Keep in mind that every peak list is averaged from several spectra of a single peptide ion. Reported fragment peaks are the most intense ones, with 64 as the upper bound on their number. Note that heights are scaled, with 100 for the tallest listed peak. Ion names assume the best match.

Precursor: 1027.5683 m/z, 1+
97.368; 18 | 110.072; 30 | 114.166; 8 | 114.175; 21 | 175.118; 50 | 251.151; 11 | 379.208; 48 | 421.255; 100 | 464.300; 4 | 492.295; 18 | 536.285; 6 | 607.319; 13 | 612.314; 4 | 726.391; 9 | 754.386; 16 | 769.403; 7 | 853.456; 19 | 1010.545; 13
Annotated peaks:
421.255  y3
175.118  y1
379.208  b3
110.072  immonium H
853.456  b7
492.295  b4
754.386  b6
607.319  b5
1010.545  prec-NH3
251.151  internal HI
726.391  a6
769.403  y6-NH3
536.285  y4
464.300  a4
Ranked matches:
  LQHIDFVR: 99%
Elemental formula: C47H74N14O12
Source protein: Large ribosomal subunit protein bL25 (rplY, P68919)
Species: Escherichia coli

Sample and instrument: organism=Escherichia coli. Fragmentation technique: HCD.